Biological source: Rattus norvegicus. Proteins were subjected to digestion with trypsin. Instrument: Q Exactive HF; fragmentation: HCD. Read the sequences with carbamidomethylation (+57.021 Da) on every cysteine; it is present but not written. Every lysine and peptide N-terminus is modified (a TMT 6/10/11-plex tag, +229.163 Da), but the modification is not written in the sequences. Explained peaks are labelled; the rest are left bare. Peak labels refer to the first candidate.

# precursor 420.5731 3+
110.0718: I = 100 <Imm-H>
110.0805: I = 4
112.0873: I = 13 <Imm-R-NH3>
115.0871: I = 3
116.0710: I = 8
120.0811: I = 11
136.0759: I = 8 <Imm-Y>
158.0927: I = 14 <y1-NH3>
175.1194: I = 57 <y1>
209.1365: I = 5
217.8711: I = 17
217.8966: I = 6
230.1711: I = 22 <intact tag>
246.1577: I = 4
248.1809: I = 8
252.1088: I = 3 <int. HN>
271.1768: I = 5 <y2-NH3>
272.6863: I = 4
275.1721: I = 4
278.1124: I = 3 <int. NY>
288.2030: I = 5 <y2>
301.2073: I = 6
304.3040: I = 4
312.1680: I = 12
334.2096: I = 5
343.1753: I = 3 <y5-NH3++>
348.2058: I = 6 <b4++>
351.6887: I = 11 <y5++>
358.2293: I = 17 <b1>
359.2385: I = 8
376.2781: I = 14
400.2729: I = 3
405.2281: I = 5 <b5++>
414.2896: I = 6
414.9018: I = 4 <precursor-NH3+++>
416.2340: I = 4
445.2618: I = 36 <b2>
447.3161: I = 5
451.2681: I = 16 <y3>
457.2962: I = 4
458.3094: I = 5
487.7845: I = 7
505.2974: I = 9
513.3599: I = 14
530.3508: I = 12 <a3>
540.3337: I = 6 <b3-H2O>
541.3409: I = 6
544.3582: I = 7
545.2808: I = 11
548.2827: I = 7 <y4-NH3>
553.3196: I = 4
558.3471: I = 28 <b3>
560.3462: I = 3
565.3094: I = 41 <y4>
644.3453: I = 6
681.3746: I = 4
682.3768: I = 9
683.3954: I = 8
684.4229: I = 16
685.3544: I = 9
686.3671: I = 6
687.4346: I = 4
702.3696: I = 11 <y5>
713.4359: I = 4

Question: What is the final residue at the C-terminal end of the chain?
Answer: Arginine [R].

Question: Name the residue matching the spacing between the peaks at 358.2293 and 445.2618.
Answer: Subtraction gives 87.0325, which matches the residue mass of serine (S) (87.0320).

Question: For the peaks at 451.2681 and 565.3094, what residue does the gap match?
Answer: A gap of 114.0413 fits asparagine (N), residue mass 114.0429.

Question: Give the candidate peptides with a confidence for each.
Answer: QSLHNYLR (99%)

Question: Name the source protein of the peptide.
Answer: Nucleolar protein 56 (Nop56, F7FCF9), residues 279 to 286.

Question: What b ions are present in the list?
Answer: b1, b2, b3, b4 and b5.